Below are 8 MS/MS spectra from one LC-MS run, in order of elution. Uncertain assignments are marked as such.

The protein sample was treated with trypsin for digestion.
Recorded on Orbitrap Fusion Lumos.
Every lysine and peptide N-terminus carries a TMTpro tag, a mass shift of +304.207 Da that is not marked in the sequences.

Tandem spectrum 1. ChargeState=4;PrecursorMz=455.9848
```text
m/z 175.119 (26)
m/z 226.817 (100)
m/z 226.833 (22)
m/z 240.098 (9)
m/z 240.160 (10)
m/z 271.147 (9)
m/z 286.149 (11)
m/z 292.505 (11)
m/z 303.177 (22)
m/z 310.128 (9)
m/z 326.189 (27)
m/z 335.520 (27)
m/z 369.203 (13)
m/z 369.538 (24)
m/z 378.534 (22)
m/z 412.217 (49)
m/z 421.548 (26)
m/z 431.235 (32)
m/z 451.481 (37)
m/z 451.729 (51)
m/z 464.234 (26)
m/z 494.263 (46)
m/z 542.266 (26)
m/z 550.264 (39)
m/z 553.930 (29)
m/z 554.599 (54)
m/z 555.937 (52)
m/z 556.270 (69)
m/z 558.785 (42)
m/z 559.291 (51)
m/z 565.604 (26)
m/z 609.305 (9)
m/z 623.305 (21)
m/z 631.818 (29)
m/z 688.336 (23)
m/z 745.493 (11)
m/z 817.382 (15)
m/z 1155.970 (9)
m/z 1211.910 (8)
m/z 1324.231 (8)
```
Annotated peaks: y4+ (559.291), parent-NH3++++ (451.729), b5-NH3++ (494.263), b6-NH3++ (558.785), parent-H2O++++ (451.481), y3+ (431.235), b7++ (631.818), b5+++ (335.520), b8+++ (464.234), b7+++ (421.548), y4-NH3+ (542.266), y1+ (175.119), y5+ (688.336), b6+++ (378.534), y2+ (303.177), b7-NH3++ (623.305), y6+ (817.382), y2-NH3+ (286.149), b4+++ (292.505)
Best match: ERREEEEQQQR
Estimated probability: 99%
Modifications: only the fixed ones; Matched intensity: 48%; Bonds covered: 7 of 10; Measured neutral mass: 1819.910 Da; Stretches of unproven order: E1-E4

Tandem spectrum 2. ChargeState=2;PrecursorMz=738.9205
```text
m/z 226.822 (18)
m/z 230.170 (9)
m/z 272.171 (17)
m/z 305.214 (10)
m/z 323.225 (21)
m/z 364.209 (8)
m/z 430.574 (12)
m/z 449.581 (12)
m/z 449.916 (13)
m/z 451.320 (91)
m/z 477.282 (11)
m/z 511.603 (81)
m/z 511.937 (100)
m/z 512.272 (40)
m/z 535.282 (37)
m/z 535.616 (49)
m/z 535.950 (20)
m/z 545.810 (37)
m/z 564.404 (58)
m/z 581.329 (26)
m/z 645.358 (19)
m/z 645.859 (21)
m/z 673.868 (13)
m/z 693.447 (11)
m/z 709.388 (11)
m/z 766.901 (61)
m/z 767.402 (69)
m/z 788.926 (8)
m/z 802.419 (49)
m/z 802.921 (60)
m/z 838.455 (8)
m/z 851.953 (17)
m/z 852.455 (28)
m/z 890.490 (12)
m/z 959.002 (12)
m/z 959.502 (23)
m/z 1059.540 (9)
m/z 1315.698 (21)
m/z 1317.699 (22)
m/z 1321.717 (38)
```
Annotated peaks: b6+ (890.490), cleaved tag (305.214), y10+ (1059.540)
Best match: LGVSNDVELAR
Estimated probability: 60%
Measured neutral mass: 1475.826 Da

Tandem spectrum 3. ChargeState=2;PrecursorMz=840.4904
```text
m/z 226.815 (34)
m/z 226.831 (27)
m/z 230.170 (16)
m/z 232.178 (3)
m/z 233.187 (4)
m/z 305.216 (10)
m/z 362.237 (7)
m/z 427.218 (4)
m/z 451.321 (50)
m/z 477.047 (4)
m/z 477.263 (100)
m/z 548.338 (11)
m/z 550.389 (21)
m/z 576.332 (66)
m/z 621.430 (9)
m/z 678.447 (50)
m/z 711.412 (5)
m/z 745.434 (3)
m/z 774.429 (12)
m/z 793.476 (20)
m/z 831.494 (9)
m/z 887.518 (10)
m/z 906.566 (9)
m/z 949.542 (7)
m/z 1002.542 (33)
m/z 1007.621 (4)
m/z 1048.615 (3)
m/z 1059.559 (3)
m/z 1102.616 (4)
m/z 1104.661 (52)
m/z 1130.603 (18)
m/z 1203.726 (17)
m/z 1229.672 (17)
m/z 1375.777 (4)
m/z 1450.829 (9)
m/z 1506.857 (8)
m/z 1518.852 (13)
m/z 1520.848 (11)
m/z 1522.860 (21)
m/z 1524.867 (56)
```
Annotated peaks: b2+ (477.263), b3+ (576.332), y8+ (1104.661), y4+ (678.447), y1+ (451.321), b7+ (1002.542), y2+ (550.389), y5+ (793.476), b9+ (1130.603), y9+ (1203.726), b10+ (1229.672), b5+ (774.429), a3+ (548.338), b6+ (887.518), cleaved tag (305.216), y3+ (621.430), y6+ (906.566), parent-H2O++ (831.494), b1+ (362.237), PTLD internal (427.218), b8+ (1059.559)
Best match: GDVPTLDGAVK
Estimated probability: 99%
Modifications: only the fixed ones; Matched intensity: 69%; Bonds covered: 9 of 10; Measured neutral mass: 1678.966 Da; Stretches of unproven order: P4-T5

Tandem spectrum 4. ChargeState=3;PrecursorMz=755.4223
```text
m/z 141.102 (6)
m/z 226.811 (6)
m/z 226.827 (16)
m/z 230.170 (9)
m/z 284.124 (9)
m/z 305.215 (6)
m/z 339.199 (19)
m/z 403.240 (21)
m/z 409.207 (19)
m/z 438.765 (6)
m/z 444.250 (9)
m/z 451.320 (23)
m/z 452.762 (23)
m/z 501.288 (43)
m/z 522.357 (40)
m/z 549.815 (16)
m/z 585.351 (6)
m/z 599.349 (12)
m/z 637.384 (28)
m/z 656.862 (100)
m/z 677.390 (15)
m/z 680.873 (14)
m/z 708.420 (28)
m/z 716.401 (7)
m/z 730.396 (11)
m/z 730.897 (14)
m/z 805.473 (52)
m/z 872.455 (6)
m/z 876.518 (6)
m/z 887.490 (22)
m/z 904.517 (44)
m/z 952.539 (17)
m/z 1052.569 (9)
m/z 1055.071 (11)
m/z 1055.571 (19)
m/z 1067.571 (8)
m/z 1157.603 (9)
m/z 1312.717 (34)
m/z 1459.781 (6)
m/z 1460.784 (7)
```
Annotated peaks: b9++ (656.862), y5+ (805.473), b5+ (904.517), b6++ (501.288), y2+ (522.357), b9+ (1312.717), y3+ (637.384), y4+ (708.420), b5++ (452.762), y1+ (451.320), b5-NH3+ (887.490), y5++ (403.240), b3++ (339.199), PPVD internal (409.207), y6+ (952.539), b7++ (549.815), b3+ (677.390), b10++ isotope (730.897), y10++ (680.873), b8++ (599.349), b10++ (730.396), PAD internal (284.124), b5-NH3++ (444.250), y7+ (1067.571), b10+ isotope (1460.784), b10+ (1459.781), a5+ (876.518), cleaved tag (305.215)
Best match: RTDLNPPVDFPADAK
Estimated probability: 99%
Modifications: only the fixed ones; Matched intensity: 86%; Bonds covered: 11 of 14; Measured neutral mass: 2263.245 Da; Stretches of unproven order: R1-D3, L4-N5

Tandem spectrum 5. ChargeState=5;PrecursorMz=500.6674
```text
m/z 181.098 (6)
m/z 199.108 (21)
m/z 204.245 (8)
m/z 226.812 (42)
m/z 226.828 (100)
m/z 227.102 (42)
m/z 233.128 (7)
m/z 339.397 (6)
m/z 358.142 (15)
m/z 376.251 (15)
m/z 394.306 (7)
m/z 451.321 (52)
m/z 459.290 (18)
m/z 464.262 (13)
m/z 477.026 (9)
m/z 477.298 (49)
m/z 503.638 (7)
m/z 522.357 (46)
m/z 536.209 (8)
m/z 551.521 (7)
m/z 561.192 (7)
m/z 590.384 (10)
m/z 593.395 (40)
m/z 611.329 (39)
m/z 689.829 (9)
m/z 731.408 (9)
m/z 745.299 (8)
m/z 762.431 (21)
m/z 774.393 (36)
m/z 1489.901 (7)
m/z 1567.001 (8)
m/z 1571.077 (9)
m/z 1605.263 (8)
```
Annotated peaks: y1+ (451.321), b2+ (477.298), y2+ (522.357), y3+ (593.395), b5+ (762.431), b2-H2O+ (459.290), b1+ (376.251), PEM internal (358.142), b3+ (590.384)
Best match: ATIDGLENMNSPEMVAAK
Estimated probability: 90%
Modifications: only the fixed ones; Matched intensity: 39%; Bonds covered: 7 of 17; Measured neutral mass: 2498.301 Da; Stretches of unproven order: D4-G5, L6-V15

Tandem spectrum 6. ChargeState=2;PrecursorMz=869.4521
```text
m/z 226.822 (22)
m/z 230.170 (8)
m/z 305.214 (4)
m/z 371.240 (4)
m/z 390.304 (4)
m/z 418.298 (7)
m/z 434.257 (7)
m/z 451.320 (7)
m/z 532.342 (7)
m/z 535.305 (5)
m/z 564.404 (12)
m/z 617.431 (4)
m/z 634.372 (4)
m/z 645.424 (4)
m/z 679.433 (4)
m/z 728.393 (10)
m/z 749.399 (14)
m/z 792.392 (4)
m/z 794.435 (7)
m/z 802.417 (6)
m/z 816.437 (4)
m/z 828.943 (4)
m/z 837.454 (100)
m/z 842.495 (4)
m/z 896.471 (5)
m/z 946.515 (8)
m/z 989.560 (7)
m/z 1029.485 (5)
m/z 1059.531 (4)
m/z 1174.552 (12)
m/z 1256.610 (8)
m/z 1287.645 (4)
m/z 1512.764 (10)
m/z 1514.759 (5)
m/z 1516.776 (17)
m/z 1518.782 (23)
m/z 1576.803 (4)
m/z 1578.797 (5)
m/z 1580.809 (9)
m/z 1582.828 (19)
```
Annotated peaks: parent-CH4SO++ (837.454), y6-CH4SO+ (728.393), y11-CH4SO+ (1256.610), b6+ (946.515), b1+ (418.298), b2+ (532.342), y9-CH4SO+ (1029.485), a1+ (390.304), y3-CH4SO+ (371.240), b3+ (645.424), y6+ (792.392), cleaved tag (305.214), a3+ (617.431)
Best match: LNIGEDVEEM[Oxidation]LR
Estimated probability: 90%
Modifications: oxidation on M10; Matched intensity: 42%; Bonds covered: 4 of 11; Measured neutral mass: 1736.890 Da; Stretches of unproven order: G4-D6, V7-R12
Probably mixed in: ETVDFYDLK/2 at m/z 869.48, with y1+ (451.320), b2+ (535.305), y2+ (564.404), b3+ (634.372), y3+ (679.433), b4+ (749.399), y4+ (842.495), b5+ (896.471), y5+ (989.560), b6+ (1059.531), b7+ (1174.552), b8+ (1287.645)

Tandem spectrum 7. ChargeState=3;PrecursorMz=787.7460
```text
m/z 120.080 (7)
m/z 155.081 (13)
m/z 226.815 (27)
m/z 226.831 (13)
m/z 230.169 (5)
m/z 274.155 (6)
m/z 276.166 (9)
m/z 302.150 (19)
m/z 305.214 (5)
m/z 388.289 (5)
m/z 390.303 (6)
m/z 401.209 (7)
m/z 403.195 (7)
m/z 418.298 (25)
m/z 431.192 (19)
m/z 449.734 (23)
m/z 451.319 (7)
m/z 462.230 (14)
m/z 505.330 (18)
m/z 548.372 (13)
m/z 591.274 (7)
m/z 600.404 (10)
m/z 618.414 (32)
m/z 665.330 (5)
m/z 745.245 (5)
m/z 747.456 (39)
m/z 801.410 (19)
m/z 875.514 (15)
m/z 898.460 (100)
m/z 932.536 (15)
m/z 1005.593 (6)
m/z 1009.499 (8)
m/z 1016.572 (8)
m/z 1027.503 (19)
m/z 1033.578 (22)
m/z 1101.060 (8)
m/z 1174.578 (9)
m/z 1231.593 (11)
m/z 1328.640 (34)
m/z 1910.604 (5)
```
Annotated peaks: y8+ (898.460), b4+ (747.456), y12+ (1328.640), b3+ (618.414), b1+ (418.298), y8++ (449.734), b7+ (1033.578), PGF internal (302.150), y7+ (801.410), PGFE internal (431.192), y9+ (1027.503), b2+ (505.330), b5+ (875.514), b6+ (932.536), y4+ (462.230), PG internal (155.081), y11+ (1231.593), b3-H2O+ (600.404), y2+ (276.166), y10+ (1174.578), y9-H2O+ (1009.499), imm F (120.080), y5+ (591.274), y7++ (401.209), TPGF internal (403.195), a1+ (390.303), a7+ (1005.593), cleaved tag (305.214)
Best match: ISLEQGTPGFEPPLEGETR
Estimated probability: 99%
Modifications: only the fixed ones; Matched intensity: 83%; Bonds covered: 15 of 18; Measured neutral mass: 2360.216 Da; Stretches of unproven order: P13-L14, G16-E17, T18-R19

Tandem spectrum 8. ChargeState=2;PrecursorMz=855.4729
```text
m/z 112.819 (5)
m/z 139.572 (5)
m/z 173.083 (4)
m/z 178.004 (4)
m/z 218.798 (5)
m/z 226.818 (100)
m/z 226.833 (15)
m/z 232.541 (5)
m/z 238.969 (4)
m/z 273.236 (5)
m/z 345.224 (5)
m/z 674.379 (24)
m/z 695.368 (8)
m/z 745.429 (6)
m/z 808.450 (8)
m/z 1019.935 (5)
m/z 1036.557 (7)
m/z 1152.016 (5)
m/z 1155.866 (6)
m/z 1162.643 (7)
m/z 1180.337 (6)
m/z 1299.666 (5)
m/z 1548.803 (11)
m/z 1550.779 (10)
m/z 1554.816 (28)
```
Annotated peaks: y6+ (674.379), b5+ (808.450), b4+ (695.368), y10+ (1162.643), b7+ (1036.557), y3+ (345.224)
Best match: GGEFIIDTVEAVR
Estimated probability: 90%
Modifications: only the fixed ones; Matched intensity: 21%; Bonds covered: 5 of 12; Measured neutral mass: 1708.931 Da; Stretches of unproven order: G1-E3, I6-D7, T8-E10, A11-R13